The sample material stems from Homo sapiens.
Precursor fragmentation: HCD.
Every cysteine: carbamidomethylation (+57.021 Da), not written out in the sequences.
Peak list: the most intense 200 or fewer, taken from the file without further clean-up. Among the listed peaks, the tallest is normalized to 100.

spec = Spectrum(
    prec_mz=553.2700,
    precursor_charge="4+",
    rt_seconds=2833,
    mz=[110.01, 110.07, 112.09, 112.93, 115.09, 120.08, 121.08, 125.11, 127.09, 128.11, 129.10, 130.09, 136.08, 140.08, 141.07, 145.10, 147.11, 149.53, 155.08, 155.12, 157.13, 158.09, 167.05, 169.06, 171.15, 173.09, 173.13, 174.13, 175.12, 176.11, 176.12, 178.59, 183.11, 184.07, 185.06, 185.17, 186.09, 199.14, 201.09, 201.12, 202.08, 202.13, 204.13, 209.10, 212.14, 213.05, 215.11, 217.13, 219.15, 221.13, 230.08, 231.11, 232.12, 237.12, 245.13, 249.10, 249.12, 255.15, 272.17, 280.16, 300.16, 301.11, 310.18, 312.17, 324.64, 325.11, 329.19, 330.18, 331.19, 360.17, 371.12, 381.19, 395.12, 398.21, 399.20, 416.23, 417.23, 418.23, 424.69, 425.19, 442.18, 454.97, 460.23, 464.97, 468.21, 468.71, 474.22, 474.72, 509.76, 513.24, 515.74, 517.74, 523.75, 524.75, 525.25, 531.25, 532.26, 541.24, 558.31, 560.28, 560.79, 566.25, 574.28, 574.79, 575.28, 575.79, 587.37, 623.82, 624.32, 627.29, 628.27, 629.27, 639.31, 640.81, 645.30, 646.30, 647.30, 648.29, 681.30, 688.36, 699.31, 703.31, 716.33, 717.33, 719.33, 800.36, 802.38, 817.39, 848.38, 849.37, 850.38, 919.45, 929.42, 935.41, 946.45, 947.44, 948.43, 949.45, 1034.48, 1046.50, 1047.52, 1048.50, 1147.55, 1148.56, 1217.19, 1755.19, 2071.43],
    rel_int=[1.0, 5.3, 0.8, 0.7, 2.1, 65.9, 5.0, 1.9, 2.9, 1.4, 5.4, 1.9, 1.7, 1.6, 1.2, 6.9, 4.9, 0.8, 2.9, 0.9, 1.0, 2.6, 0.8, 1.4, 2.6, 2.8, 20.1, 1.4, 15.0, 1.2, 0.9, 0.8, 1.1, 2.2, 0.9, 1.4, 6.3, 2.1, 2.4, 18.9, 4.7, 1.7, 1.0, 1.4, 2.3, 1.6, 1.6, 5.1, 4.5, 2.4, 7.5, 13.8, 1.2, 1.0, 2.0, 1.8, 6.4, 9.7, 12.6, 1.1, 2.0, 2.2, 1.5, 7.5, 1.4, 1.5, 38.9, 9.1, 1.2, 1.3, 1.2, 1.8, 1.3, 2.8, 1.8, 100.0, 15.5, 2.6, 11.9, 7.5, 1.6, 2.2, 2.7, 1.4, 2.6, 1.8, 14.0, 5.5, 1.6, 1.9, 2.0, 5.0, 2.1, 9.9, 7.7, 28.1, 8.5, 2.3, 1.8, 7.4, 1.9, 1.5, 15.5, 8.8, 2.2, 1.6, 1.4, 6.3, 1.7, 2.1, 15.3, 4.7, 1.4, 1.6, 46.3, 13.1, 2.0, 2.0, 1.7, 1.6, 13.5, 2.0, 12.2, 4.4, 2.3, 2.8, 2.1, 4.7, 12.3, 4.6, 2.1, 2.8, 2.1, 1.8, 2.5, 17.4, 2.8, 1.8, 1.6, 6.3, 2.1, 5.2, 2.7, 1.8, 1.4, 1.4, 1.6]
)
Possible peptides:
1. ISPFHEHAEVVFTANDSGPR: almost certain, 99%
Calculated mass: 2209.0552 Da | Mass error: -2.0 ppm | Cleavages seen: 13 of 19 | Protein match: Transthyretin (TTR, P02766) | Location: 104-123 | Species: Homo sapiens | Neutral mass: 2209.051 Da
Fragment ions: 110.07 = imm. H; 112.09 = imm. R-17; 120.08 = imm. F; 121.08 = imm. F+i; 127.09 = int(GP-28); 145.10 = int(TA-28); 155.08 = int(GP); 158.09 = y1-17; 171.15 = int(VV-28); 173.09 = int(TA); 173.13 = a2; 174.13 = a2+i; 175.12 = y1; 176.12 = y1+i; 183.11 = b2-18; 186.09 = int(AN); 199.14 = int(VV); 201.09 = int(AE); 201.12 = b2; 202.08 = int(ND-28); 202.13 = b2+i; 209.10 = int(HA); 217.13 = int(PF-28); 221.13 = int(FT-28); 230.08 = int(ND); 231.11 = int(FT-18); 232.12 = int(FT-18)+i; 245.13 = int(PF); 249.12 = int(FT); 255.15 = y2-17; 272.17 = y2; 280.16 = b3-18; 300.16 = int(AEV); 301.11 = int(AND); 312.17 = y3-17; 329.19 = y3; 398.21 = y4-18; 399.20 = y4-17; 416.23 = y4; 417.23 = y4+i; 418.23 = y4+2i; 460.23 = b8^2; 513.24 = y5-18; 515.74 = b9-18^2; 523.75 = y10-17^2; 524.75 = b9^2; 525.25 = b9^2+i; 531.25 = y5; 532.26 = y5+i; 574.28 = b10^2; 574.79 = b10^2+i; 575.28 = b10^2+2i; 575.79 = b10^2+3i; 623.82 = b11^2; 624.32 = b11^2+i; 627.29 = y6-18; 628.27 = y6-17; 629.27 = y6-17+i; 645.30 = y6; 646.30 = y6+i; 647.30 = y6+2i; 648.29 = int(PFHEH); 699.31 = y7-17; 716.33 = y7; 717.33 = y7+i; 800.36 = y8-17; 817.39 = y8; 919.45 = b8; 1046.50 = y10-17; 1147.55 = b10; 1148.56 = b10+i